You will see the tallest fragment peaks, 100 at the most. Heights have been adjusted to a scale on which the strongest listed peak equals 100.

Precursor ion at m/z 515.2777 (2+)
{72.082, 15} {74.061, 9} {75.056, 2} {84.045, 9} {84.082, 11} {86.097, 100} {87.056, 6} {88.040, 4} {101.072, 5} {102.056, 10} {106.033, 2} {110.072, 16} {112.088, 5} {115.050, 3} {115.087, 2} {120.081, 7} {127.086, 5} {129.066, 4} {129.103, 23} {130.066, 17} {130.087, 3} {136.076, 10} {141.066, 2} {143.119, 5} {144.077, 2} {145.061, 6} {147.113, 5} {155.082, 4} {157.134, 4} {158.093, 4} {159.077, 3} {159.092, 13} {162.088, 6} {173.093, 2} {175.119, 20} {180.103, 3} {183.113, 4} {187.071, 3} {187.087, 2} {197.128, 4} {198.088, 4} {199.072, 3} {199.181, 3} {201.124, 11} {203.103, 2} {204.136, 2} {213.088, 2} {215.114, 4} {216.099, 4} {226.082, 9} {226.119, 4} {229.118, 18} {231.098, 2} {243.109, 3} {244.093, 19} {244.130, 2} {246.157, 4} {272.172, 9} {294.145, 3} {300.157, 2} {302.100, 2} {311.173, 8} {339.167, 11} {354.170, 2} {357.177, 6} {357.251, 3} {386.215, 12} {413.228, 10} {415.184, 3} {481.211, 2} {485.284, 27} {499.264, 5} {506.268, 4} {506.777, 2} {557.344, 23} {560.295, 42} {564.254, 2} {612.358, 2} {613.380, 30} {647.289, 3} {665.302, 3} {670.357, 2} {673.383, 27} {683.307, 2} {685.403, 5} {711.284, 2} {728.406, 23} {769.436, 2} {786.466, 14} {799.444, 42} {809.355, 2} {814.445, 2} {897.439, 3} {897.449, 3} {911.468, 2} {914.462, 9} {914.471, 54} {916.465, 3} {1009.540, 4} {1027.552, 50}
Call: ENLLFTHR
Confidence in the match: 99%
Alternative assignments: n/a
Molecular formula: C46H72N14O13; Mass error: +0.5 ppm; Bonds covered: 5 of 7; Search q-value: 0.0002; Stretches of unproven order: E1-N2, T6-H7
Fragment assignments:
* 86.097 = imm(L/I)
* 560.295 = y4+
* 673.383 = y5+
* 175.119 = y1+
* 244.093 = b2+
* 110.072 = imm(H)
* 786.466 = y6+
* 339.167 = b3-H2O+
* 102.056 = a1+
* 413.228 = y3+
* 84.045 = imm(E-H2O)
* 226.082 = b2-H2O+
* 74.061 = imm(T)
* 120.081 = imm(F)
* 357.177 = b3+
* 87.056 = imm(N)
* 112.088 = imm(R-NH3)
* 499.264 = internal LFTH
* 216.099 = a2+
* 506.268 = precursor-H2O++
* 158.093 = y1-NH3+
* 769.436 = y6-NH3+

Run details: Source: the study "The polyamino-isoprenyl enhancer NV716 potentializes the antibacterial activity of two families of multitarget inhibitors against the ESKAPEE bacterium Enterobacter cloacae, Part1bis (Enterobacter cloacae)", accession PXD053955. The sample was sourced from Enterobacter cloacae. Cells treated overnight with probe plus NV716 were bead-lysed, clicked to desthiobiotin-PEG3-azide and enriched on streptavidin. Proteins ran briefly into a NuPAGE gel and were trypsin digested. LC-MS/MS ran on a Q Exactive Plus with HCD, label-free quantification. Conditions of this sample: strain: ATCC 23355; material: cell lysate; extract: streptavidin enrichment of click-labelled proteins. Enzyme: trypsin. Mass spectrometer used: Q Exactive Plus. Fragment peaks have been charge-reduced to 1+ wherever their charge could be determined.